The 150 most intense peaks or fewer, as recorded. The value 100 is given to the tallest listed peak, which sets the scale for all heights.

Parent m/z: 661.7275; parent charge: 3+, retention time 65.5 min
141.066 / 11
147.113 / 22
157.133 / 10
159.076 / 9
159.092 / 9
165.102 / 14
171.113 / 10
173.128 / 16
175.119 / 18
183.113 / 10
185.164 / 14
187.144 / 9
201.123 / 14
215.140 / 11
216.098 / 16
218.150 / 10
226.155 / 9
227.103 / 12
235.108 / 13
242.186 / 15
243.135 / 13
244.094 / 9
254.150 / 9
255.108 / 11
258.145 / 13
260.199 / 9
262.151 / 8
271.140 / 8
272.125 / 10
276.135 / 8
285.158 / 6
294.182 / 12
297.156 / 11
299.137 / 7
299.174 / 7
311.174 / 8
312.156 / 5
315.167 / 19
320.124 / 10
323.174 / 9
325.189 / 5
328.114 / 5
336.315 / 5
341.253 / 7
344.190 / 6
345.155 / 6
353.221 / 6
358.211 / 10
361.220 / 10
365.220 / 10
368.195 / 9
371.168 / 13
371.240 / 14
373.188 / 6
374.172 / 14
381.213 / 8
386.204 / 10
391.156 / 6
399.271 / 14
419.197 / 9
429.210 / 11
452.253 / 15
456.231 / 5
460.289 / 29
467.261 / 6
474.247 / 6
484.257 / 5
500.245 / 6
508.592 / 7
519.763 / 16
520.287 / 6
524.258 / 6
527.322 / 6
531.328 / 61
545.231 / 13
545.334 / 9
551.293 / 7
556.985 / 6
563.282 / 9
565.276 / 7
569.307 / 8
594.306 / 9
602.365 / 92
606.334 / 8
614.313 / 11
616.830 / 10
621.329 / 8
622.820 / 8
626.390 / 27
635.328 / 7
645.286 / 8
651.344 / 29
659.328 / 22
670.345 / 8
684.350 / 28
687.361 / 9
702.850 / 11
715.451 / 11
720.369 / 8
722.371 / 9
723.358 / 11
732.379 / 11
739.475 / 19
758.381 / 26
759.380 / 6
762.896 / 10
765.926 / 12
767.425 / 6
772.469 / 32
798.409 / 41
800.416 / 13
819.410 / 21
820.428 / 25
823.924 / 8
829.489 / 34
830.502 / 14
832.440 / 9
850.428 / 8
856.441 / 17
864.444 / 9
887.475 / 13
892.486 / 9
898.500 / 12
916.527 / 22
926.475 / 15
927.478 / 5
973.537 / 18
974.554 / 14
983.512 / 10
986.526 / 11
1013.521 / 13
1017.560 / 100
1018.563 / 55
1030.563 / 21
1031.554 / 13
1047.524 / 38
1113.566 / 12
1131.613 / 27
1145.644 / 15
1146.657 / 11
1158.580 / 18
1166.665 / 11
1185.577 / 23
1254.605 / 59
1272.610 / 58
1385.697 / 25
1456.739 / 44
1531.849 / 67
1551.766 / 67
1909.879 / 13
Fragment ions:
y1 +R 175.119
y2 +S 262.151
y3 +V 361.220
y4 +V 460.289
y5 +A 531.328
y6 +A 602.365
y7 +L 715.451
y8 +G 772.469
y9 +G 829.489
y10 +S 916.527
y11 +G 973.537
y12 +G 1030.563
y13 +T 1131.613
b5 527.322
b6 +V 626.390
b7 +I 739.475
y3-NH3 344.190
y10-H2O 898.500
a2 201.123
a3 258.145
int. TGG 216.098
int. GGLA 299.174
int. SGGL 315.167
int. KLV 341.253
Sequences that fit:
- LDGKLVILTGGSGGLAAVVSR: 99%
PTMs: none
Formula: C87H155N25O27
Error: +4.2 ppm
Matched intensity: 23%
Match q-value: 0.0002
Source protein: D-arabinitol 2-dehydrogenase [ribulose-forming] (ARD, A0A1D8PPB1)
Residues: 17-37
Taxon: Candida albicans
Measured neutral mass: 1982.161 Da
Order not fixed by the main ion series: L1-L5

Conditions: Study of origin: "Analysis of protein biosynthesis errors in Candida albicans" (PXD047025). Source species: Candida albicans. The study develops mass spectrometry and bioinformatics pipelines to detect low-level amino acid misincorporation across the Candida albicans proteome. It compares a wild-type strain with an engineered strain that misincorporates leucine at high levels at CUG codons. Each lysate was split into 8 gel fractions, and the fractions were reinjected using exclusion lists. Glass-bead lysis, then 12% SDS-PAGE with 8 gel fractions per lane and in-gel tryptic digestion. C18 nanoLC with a 92 min gradient on a Q Exactive, DDA top-10 HCD. Reinjections used exclusion lists of the most abundant peptides. Sample conditions: strain: T0; genotype: wild type; material: cells; medium: YPD; time: exponential phase (OD 1.0-1.5). Protease for the digest: trypsin. The measurements were made on Q Exactive.